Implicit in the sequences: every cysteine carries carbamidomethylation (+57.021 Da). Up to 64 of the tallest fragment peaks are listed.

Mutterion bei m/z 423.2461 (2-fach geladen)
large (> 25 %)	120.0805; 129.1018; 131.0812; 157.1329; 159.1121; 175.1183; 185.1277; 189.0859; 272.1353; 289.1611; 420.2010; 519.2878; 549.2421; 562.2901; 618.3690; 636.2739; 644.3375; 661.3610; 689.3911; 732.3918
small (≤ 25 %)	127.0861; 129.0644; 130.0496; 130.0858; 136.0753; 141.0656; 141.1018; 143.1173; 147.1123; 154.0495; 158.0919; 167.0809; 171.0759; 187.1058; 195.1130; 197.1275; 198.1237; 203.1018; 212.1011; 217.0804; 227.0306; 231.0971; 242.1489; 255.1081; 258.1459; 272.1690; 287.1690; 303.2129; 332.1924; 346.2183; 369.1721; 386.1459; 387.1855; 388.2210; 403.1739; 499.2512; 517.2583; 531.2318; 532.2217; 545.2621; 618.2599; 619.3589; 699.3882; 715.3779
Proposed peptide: IAVSEK[+43.0058]R
How sure: very likely
Alternatives: -
Elemental formula: C35H64N12O12 | Monoisotopic mass: 844.4767 Da | Cleavages seen: 5 of 6 | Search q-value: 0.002 | From protein: Ladinin-1 (LAD1, O00515) | Neutral mass: 844.478 Da | Order taken from the database: S4-E5
Peak identities: y1 = 175.1183, b2 = 185.1277, a2 = 157.1329, y4 = 562.2901, y5 = 661.3610, y6 = 732.3918, y5-17 = 644.3375, y4-17 = 545.2621, y1-17 = 158.0919, AVSE internal = 387.1855, AVS internal = 258.1459, y2 = 346.2183

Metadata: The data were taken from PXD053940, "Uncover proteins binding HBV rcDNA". Derived from Homo sapiens. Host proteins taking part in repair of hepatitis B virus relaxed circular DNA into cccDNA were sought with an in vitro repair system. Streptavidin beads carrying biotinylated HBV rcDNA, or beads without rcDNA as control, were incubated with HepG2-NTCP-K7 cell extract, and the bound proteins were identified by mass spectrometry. Enzymatic digestion was performed using trypsin. How were the spectra acquired? On Orbitrap Exploris 480, using HCD.